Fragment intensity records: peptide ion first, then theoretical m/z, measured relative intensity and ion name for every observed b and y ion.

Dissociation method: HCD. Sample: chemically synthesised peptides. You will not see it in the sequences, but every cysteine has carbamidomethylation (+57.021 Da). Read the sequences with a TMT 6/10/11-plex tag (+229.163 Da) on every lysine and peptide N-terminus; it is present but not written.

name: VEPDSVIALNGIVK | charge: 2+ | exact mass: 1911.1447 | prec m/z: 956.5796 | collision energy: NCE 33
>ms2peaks
329.239:40 <b1>, 376.276:63 <y1>, 458.281:100 <b2>, 475.344:36 <y2>, 555.334:2 <b3>
588.428:5 <y3>, 645.450:22 <y4>, 670.361:48 <b4>, 727.943:2 <y12++>, 757.393:11 <b5>
759.493:25 <y5>, 856.461:23 <b6>, 872.577:17 <y6>, 943.614:26 <y7>, 969.545:22 <b7>
1040.583:16 <b8>, 1056.698:15 <y8>, 1153.667:9 <b9>, 1155.766:3 <y9>, 1242.798:16 <y10>
1267.710:6 <b10>, 1324.731:5 <b11>, 1357.825:1 <y11>, 1437.815:7 <b12>, 1454.878:20 <y12>
1536.883:5 <b13>, 1583.921:5 <y13>

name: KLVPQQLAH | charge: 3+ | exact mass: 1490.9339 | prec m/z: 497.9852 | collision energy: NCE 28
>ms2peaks
156.077:64 <y1>, 227.114:17 <y2>, 294.218:2 <b1++>, 340.198:3 <y3>, 350.760:6 <b2++>
400.294:40 <b3++>, 448.820:1 <b4++>, 468.257:2 <y4>, 512.850:31 <b5++>, 576.879:100 <b6++>
587.428:2 <b1>, 633.421:81 <b7++>, 668.939:95 <b8++>, 693.368:12 <y6>, 700.512:2 <b2>
799.581:16 <b3>, 1024.692:4 <b5>, 1152.750:1 <b6>

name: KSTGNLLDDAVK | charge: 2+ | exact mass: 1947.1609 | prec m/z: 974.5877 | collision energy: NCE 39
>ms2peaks
376.276:100 <y1>, 475.344:25 <y2>, 530.332:10 <b6++>, 546.381:66 <y3>, 586.874:2 <b7++>
587.428:58 <b1>, 644.387:10 <b8++>, 661.408:27 <y4>, 674.460:16 <b2>, 701.901:21 <b9++>
737.419:3 <b10++>, 775.508:8 <b3>, 776.435:10 <y5>, 832.529:8 <b4>, 889.519:6 <y6>
946.572:52 <b5>, 1002.603:4 <y7>, 1059.656:20 <b6>, 1116.646:2 <y8>, 1172.740:10 <b7>
1173.668:8 <y9>, 1274.715:3 <y10>, 1287.767:26 <b8>, 1361.747:5 <y11>, 1402.794:38 <b9>
1473.831:8 <b10>, 1572.900:4 <b11>

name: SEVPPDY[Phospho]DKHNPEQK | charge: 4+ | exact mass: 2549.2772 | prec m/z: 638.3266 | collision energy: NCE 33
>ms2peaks
317.202:1 <b1>, 365.718:32 <y4++>, 376.276:10 <y1>, 422.740:8 <y5++>, 446.245:9 <b2>
446.935:11 <y7+++>, 491.269:4 <y6++>, 504.334:20 <y2>, 545.313:37 <b3>, 566.287:12 <y9+++>
569.611:24 <b10+++>, 607.626:100 <b11+++>, 633.377:7 <y3>, 639.976:4 <b12+++>, 669.331:19 <y12+++>
669.898:1 <y7++>, 682.991:14 <b13+++>, 725.677:2 <b14+++>, 730.430:56 <y4>, 745.368:1 <y14+++>
785.384:11 <b9++>, 844.473:6 <y5>, 848.927:2 <y9++>, 853.913:10 <b10++>, 854.446:13 <b6>
906.440:2 <y10++>, 910.935:13 <b11++>, 954.966:4 <y11++>, 1003.493:1 <y12++>, 1212.502:4 <b8>